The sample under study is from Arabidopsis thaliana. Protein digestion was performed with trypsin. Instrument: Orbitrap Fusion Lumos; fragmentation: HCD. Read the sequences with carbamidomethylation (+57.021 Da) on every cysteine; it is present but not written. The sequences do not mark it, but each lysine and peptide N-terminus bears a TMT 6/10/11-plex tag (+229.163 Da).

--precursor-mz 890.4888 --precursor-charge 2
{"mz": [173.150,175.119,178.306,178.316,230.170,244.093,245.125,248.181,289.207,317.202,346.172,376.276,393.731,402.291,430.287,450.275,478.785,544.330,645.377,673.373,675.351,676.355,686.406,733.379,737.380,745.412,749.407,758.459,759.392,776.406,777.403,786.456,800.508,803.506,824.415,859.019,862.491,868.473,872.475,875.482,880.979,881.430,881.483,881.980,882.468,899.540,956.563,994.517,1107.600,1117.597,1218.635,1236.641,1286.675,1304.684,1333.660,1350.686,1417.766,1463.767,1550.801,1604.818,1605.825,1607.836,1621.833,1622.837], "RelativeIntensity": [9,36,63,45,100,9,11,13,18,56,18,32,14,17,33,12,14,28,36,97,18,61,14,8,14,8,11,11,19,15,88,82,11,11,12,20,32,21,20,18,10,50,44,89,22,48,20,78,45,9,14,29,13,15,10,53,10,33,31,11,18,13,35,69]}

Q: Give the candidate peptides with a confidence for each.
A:
1) SLNEILGSSSSLTSR	99%

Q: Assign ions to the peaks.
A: [(175.119, "y1"), (230.170, "whole tag"), (244.093, "int(NE)"), (245.125, "y2-NH3"), (289.207, "a1"), (317.202, "b1"), (346.172, "y3-NH3"), (402.291, "a2"), (430.287, "b2"), (544.330, "b3"), (645.377, "a4"), (673.373, "b4"), (737.380, "y7"), (758.459, "a5"), (786.456, "b5"), (824.415, "y8"), (881.430, "y9"), (881.483, "precursor-H2O²⁺"), (881.980, "precursor-NH3²⁺"), (899.540, "b6"), (956.563, "b7"), (994.517, "y10"), (1107.600, "y11"), (1218.635, "y12-H2O"), (1236.641, "y12"), (1286.675, "b11-H2O"), (1304.684, "b11"), (1333.660, "y13-NH3"), (1350.686, "y13"), (1417.766, "b12"), (1463.767, "y14")]

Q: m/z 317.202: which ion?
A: The m/z 317.202 peak is b1, meaning the first residue (S), charge 1+.

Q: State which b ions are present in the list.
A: b1, b2, b3, b4, b5, b6, b7, b11 and b12.

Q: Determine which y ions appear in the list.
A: y1, y7, y8, y9, y10, y11, y12, y13 and y14.